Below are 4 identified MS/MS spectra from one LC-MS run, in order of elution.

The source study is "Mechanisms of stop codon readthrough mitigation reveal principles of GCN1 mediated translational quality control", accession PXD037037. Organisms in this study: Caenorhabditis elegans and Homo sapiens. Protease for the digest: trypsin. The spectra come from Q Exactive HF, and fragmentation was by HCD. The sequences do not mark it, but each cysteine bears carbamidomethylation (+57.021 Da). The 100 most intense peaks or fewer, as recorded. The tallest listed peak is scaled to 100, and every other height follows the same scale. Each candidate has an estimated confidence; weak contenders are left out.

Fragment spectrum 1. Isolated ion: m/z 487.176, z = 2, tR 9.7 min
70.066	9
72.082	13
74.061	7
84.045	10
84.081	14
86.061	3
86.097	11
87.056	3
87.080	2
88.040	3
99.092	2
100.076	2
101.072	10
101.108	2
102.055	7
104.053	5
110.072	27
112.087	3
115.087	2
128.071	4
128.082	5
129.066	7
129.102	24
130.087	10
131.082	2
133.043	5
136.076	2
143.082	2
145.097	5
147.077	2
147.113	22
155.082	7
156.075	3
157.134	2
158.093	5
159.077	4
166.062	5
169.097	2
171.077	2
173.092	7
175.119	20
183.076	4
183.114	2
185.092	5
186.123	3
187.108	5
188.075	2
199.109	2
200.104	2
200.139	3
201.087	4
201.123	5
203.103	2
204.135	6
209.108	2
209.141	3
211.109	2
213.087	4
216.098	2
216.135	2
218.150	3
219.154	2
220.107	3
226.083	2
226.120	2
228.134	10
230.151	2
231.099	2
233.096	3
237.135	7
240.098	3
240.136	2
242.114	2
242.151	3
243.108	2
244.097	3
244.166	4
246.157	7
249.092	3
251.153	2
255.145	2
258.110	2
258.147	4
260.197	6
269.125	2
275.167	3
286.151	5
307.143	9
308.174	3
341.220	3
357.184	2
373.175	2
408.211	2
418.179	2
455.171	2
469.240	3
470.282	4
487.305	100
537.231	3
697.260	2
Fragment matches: 147.113 y1, 307.143 y2, 537.231 y4, 269.125 y4²⁺, 697.260 y5, 129.102 y1-H2O, 130.087 y1-NH3, 418.179 y3-H2O, 213.087 b2-CH4SO, 249.092 a2, 74.061 imm T, 84.045 imm E-H2O, 84.081 imm K-NH3, 101.108 imm K, 102.055 imm E, 104.053 imm M, 133.043 imm C(cam)
Sequence: M[+15.9949]ECTECK [fairly confident, 90%]
Elemental formula: C35H60N10O16S3
Theoretical neutral mass: 972.3351 Da
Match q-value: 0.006
Species: Caenorhabditis elegans

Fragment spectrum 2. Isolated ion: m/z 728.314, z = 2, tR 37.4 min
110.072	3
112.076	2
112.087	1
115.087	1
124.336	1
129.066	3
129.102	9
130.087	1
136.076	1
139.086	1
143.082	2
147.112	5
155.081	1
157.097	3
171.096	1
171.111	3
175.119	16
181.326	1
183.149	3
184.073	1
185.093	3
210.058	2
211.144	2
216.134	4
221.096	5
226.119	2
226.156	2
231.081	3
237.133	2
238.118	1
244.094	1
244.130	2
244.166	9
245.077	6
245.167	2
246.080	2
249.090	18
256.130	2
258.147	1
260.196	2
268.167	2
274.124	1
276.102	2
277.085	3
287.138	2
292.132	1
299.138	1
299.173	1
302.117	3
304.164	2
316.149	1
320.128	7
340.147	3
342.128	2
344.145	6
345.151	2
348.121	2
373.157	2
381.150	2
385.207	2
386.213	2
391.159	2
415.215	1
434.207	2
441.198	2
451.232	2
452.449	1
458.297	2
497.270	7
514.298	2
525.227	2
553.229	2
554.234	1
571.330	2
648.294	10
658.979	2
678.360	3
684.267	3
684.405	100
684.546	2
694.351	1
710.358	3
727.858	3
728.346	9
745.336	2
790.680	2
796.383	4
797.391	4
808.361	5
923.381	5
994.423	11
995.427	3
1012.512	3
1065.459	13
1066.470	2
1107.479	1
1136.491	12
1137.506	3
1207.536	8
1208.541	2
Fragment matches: 175.119 y1, 304.164 y2, 451.232 y3, 808.361 y6, 923.381 y7, 994.423 y8, 1065.459 y9, 1136.491 y10, 1207.536 y11, 249.090 b2, 320.128 b3, 391.159 b4, 287.138 y2-NH3, 434.207 y3-NH3, 185.093 b2-CH4SO, 231.081 b2-H2O, 256.130 b3-CH4SO, 302.117 b3-H2O, 373.157 b4-H2O, 221.096 a2, 292.132 a3, 226.119 int. TAA-H2O, 244.130 int. TAA, 112.087 imm R-NH3, 995.427 y8 M+1, 1066.470 y9 M+1, 1208.541 y11 M+1
Sequence: M[+15.9949]TAAAADNNEFER [confident, 99%]
Elemental formula: C58H90N18O24S
Theoretical neutral mass: 1454.6096 Da
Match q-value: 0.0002
Species: Caenorhabditis elegans

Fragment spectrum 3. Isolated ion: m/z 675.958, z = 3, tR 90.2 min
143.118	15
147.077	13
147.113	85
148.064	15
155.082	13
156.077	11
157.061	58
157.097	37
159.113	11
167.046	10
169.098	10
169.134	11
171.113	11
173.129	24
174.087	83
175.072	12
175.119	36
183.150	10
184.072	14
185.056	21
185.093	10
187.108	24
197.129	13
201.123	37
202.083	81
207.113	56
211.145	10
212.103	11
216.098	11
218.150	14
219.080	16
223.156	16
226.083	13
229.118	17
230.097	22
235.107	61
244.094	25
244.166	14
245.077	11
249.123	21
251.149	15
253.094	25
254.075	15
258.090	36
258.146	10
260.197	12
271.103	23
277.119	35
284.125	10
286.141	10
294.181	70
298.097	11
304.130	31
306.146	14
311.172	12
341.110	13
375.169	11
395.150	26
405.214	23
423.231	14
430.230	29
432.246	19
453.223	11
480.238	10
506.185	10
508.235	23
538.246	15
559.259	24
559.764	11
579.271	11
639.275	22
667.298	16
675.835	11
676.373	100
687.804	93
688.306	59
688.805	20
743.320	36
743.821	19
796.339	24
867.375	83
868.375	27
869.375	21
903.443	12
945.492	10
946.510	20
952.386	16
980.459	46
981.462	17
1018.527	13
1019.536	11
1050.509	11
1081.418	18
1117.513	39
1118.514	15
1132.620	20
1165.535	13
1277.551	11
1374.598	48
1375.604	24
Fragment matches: 147.113 y1, 294.181 y2, 423.231 y3, 538.246 y4, 667.298 y5, 796.339 y6, 867.375 y7, 980.459 y8, 1117.513 y9, 559.259 y9²⁺, 1277.551 y10, 639.275 y10²⁺, 1374.598 y11, 687.804 y11²⁺, 202.083 b2, 405.214 y3-H2O, 743.320 y12-H2O²⁺, 184.072 b2-H2O, 185.056 b2-NH3, 271.103 b3-H2O, 506.185 b5-NH3, 174.087 a2, 395.150 int. PCH, 508.235 int. PCHI, 579.271 int. PCHIA, 559.764 y9²⁺ M+1, 688.306 y11²⁺ M+1, 688.805 y11²⁺ M+2, 743.821 y12-H2O²⁺ M+1, 868.375 y7 M+1, 869.375 y7 M+2, 981.462 y8 M+1, 1118.514 y9 M+1, 1375.604 y11 M+1
Sequence: NSSSFEPCHIAEEDEFK [confident, 99%]
Elemental formula: C86H124N22O33S
Theoretical neutral mass: 2024.8422 Da
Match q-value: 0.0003
Species: Caenorhabditis elegans

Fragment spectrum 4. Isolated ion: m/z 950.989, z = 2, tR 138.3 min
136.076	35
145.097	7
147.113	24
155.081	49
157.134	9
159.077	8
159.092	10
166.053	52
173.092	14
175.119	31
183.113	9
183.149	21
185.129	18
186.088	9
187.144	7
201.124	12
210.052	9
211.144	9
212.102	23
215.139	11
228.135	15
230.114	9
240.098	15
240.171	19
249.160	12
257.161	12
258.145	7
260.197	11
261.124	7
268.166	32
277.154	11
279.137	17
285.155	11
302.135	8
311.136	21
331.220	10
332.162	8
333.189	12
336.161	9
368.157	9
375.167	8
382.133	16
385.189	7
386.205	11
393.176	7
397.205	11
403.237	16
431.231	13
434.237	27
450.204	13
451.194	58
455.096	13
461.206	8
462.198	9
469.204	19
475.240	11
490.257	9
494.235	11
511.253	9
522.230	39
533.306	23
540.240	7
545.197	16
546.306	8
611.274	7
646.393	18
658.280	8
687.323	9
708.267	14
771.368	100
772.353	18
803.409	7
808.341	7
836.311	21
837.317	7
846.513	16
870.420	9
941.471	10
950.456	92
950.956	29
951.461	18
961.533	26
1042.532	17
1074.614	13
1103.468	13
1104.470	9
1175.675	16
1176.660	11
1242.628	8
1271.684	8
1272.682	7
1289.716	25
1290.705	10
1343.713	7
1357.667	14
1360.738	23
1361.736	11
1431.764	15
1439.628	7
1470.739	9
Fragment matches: 147.113 y1, 397.205 y3, 511.253 y4, 771.368 y6, 941.471 y8, 1042.532 y9, 1242.628 y11, 1357.667 y12, 1470.739 y13, 155.081 b2, 268.166 b3, 431.231 b4, 240.171 a3, 403.237 a4, 375.167 int. PYN, 462.198 int. PYNS, 136.076 imm Y
Sequence: GPIYIDSITAVPYNSYK [confident, 99%]
Elemental formula: C89H133N19O27
Theoretical neutral mass: 1899.9618 Da
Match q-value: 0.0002
Species: Caenorhabditis elegans